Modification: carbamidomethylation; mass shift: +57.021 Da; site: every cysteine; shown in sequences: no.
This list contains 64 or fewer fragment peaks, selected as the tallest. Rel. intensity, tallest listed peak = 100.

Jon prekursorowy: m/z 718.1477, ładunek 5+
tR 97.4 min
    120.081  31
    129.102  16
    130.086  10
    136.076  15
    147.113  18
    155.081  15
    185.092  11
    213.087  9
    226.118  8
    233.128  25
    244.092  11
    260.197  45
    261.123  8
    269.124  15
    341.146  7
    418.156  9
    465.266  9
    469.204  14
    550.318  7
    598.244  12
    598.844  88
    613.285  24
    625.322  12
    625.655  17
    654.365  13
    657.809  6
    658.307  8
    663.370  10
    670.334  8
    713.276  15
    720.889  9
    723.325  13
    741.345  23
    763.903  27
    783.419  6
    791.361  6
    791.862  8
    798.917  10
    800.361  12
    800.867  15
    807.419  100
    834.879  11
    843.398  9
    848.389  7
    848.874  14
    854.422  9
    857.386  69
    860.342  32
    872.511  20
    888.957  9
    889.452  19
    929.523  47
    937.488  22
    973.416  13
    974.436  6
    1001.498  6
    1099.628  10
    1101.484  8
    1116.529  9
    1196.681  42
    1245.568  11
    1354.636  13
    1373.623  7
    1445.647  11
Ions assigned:
imm F 120.081
y1-H2O 129.102
y1-NH3 130.086
imm Y 136.076
y1 147.113
int. PG 155.081
a2 185.092
b2 213.087
int. PQ 226.118
int. PY-CO 233.128
int. NE 244.092
y2 260.197
int. PY 261.123
int. PGN 269.124
b3 341.146
int. SSNE 418.156
y8²⁺ 465.266
b4 469.204
y10²⁺ 550.318
b5 598.244
y11²⁺ 598.844
y17³⁺ 625.322
y17³⁺+i 625.655
y12-H2O²⁺ 654.365
b11²⁺ 657.809
b11²⁺+i 658.307
y12²⁺ 663.370
b6 713.276
b12²⁺ 723.325
y14²⁺ 763.903
b14-H2O²⁺ 791.361
b14-H2O²⁺+i 791.862
b14²⁺ 800.361
b14²⁺+i 800.867
y15²⁺ 807.419
b15-H2O²⁺ 848.389
b15-NH3²⁺ 848.874
b15²⁺ 857.386
b7 860.342
y16²⁺ 888.957
y8 929.523
y10 1099.628
b9 1101.484
y11 1196.681
b12 1445.647
Best match: DPQQEDFLQGRMPGNPYSSNEPGIGPLMRDIK
Posterior probability: 95%
Elemental formula: C154H240N44O51S2
Monoisotopic mass: 3585.6981 Da
Precursor error: +1.1 ppm
Explained intensity: 79%
Bond coverage: 20 of 31
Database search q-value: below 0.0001
Measured neutral mass: 3585.702 Da

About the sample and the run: The proteins underwent trypsin digestion. The instrument was Orbitrap Exploris 480, and the fragmentation method was HCD.